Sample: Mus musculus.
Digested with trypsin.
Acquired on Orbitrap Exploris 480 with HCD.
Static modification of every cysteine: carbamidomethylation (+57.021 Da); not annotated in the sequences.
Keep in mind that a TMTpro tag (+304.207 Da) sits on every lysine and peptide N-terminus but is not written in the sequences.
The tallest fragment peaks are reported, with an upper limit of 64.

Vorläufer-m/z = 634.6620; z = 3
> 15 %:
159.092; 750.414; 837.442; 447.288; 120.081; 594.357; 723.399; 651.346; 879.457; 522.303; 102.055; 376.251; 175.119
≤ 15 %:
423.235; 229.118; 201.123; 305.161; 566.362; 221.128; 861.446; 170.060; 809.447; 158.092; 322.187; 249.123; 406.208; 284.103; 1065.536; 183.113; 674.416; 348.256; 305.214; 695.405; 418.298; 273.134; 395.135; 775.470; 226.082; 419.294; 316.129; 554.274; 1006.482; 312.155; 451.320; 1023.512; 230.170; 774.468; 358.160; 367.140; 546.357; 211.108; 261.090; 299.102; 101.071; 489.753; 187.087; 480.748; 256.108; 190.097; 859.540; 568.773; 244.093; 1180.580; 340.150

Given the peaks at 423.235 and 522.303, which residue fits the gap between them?
gap=99.068; residue=valine (V); residue mass=99.068

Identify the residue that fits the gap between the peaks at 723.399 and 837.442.
The match is asparagine (N): gap 114.043, residue mass 114.043.

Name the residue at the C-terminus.
R, arginine.

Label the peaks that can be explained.
Imm-E	102.055
Imm-F	120.081
y(1)-17	158.092
Imm-W	159.092
y(1)	175.119
internal VT-18	183.113
internal VT	201.123
internal EV-18	211.108
internal TF-28	221.128
internal EN-18	226.082
internal EV	229.118
internal EN	244.093
internal TF	249.123
y(2)-17	305.161
intact tag	305.214
internal WE	316.129
y(2)	322.187
internal EVE-18	340.150
a(1)	348.256
internal EVE	358.160
b(1)	376.251
y(3)-17	406.208
a(2)	419.294
y(3)	423.235
b(2)	447.288
y(4)	522.303
a(3)	566.362
b(3)	594.357
y(5)	651.346
a(4)	695.405
b(4)	723.399
y(6)	750.414
a(5)	809.447
b(5)	837.442
y(7)-18	861.446
y(7)	879.457
b(6)	1023.512
y(8)	1065.536

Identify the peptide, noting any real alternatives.
AAFENWEVEVTFR
Match confidence: 0.99

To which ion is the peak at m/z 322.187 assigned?
The peak at m/z 322.187 belongs to y(2), i.e. the last 2 residues (FR), charge 1+.

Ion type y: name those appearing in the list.
y1, y2, y3, y4, y5, y6, y7 and y8.

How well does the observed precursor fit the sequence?
Theory gives m/z 634.6621; the error is then -0.1 ppm.